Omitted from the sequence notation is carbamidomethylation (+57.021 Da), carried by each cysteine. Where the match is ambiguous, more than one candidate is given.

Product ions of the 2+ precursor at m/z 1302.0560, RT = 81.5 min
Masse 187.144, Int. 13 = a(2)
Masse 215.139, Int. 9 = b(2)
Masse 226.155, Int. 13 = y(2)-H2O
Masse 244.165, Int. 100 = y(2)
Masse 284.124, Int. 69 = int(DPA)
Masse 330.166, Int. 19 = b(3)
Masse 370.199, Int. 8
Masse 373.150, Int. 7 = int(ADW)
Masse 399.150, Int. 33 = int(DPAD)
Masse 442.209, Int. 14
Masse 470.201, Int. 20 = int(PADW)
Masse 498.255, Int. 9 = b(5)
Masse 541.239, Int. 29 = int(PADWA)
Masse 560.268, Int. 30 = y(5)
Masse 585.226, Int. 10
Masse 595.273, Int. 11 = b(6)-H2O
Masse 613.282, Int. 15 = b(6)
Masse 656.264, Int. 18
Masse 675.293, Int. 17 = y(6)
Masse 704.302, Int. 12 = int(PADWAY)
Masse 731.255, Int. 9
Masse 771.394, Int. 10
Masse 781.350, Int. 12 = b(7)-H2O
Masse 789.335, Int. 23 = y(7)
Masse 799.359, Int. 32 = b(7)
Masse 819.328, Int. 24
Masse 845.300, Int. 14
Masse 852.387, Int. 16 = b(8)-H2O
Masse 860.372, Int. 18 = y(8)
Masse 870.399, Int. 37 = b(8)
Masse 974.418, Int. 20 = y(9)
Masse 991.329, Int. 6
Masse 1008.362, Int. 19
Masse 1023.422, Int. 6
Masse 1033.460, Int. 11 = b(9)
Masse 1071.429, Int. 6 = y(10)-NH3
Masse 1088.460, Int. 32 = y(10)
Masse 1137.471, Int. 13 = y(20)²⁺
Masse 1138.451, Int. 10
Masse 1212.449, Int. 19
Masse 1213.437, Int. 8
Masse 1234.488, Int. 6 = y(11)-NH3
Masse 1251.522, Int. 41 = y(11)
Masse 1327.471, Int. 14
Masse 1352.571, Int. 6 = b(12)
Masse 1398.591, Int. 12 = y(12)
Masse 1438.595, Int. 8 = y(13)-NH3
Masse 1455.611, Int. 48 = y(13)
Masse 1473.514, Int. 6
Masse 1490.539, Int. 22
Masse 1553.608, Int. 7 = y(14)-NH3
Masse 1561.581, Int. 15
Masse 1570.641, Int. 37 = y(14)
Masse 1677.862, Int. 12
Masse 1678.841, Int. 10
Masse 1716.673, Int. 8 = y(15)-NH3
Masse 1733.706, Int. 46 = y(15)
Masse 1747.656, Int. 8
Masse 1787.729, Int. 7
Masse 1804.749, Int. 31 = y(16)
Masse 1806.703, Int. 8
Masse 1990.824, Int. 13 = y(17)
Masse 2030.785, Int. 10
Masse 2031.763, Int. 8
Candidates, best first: {"TLDPADWAYDGFYNNANDSNDPK": 0.99}
Modifications: none
Elemental formula: C114H155N29O42
Precursor error: +3.5 ppm
Matched intensity: 75%
Cleavages seen: 17 of 22
Measured neutral mass: 2602.097 Da
Order not fixed by the main ion series: T1-L2, P4-A5, S19-D21, P22-K23

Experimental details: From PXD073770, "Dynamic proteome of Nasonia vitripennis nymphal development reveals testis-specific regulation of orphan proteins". Organism of origin: Nasonia vitripennis. The sample was digested using trypsin. Run on Q Exactive HF.